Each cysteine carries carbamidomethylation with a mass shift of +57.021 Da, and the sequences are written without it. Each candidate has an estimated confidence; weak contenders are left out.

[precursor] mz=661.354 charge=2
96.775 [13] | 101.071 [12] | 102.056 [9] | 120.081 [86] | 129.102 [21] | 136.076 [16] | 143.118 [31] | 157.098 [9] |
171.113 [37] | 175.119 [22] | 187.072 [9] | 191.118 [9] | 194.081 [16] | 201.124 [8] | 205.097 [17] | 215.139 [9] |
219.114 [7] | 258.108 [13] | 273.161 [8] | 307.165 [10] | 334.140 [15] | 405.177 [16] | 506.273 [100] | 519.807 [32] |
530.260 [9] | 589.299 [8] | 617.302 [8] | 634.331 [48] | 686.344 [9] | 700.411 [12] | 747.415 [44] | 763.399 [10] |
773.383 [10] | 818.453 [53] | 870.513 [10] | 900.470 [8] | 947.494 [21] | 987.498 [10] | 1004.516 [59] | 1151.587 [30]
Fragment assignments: 175.119 (y_1), 506.273 (y_4), 634.331 (y_5), 747.415 (y_6), 818.453 (y_7), 947.494 (y_8), 1004.516 (y_9), 1151.587 (y_10), 171.113 (b_2), 617.302 (y_5-NH3), 987.498 (y_9-NH3), 143.118 (a_2), 187.072 (internal GE), 191.118 (internal AF-CO), 205.097 (internal FG), 219.114 (internal AF), 258.108 (internal GEA), 334.140 (internal FGE), 405.177 (internal AFGE), 101.071 (imm Q), 102.056 (imm E), 120.081 (imm F)
Call: VAFGEALQPSFR
Estimated confidence: 99%
Modifications: none | Formula: C61H92N16O17 | Explained intensity: 75% | Cleavages seen: 8 of 11 | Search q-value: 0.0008 | Measured neutral mass: 1320.693 Da | Peptide ends: one end was not made by the enzyme | Order taken from the database: V1-A2, P9-F11

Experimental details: Enzymatic digestion was performed using trypsin. Peptides were fragmented with HCD and the spectra were recorded on Q Exactive.